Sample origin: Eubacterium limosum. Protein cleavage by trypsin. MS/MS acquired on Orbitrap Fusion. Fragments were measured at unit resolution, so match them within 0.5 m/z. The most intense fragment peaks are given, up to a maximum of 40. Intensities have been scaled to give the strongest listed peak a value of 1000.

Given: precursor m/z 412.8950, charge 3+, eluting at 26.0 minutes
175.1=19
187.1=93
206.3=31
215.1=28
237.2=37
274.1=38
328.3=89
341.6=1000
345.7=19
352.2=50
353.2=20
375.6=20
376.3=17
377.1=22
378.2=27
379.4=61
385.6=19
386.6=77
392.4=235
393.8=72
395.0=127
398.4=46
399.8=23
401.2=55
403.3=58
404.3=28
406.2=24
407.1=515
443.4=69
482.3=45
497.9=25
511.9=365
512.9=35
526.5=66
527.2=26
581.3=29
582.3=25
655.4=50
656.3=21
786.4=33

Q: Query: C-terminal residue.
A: R (arginine).

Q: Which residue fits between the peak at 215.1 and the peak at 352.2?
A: The gap is 137.1, which matches histidine (H), residue mass 137.1.

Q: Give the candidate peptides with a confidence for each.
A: TLHVMPFHVR [confident, 99%]

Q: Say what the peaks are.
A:
175.1: y1
187.1: a2
215.1: b2
274.1: y2
328.3: y5++
341.6: y8+++
352.2: b3
393.8: y6++
407.1: parent-H2O+++
443.4: y7++
482.3: b8++
511.9: y8++
655.4: y5
656.3: y5 isotope
786.4: y6